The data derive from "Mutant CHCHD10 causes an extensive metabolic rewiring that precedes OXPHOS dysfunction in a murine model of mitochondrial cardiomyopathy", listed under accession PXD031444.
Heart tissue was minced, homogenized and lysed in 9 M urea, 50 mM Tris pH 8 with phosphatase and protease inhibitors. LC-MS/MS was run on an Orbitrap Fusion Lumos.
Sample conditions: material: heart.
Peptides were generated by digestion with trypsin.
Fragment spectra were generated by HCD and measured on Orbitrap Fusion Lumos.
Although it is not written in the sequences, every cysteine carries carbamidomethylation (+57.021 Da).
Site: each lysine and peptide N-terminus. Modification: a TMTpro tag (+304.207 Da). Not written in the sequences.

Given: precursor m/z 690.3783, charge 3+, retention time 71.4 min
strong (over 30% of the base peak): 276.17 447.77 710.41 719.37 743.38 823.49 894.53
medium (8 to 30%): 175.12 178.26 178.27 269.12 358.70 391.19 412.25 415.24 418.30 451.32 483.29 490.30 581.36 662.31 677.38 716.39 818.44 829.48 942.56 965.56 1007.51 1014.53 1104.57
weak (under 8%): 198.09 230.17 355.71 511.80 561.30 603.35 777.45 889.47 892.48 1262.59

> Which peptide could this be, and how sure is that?
* IYELAAGGTAVGTGLN(deam)TR (confidence 99%)

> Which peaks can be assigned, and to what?
175.12	y(1)
276.17	y(2)
391.19	y(3)
418.30	b(1)
561.30	y(5)
581.36	b(2)
710.41	b(3)
719.37	y(7)
818.44	y(8)
823.49	b(4)
889.47	y(9)
894.53	b(5)
965.56	b(6)
1104.57	y(12)

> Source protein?
Fumarate hydratase, mitochondrial (Fh, P97807), residues 266 to 283.

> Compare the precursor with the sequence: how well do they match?
The computed m/z is 690.3781; the error is therefore +0.3 ppm.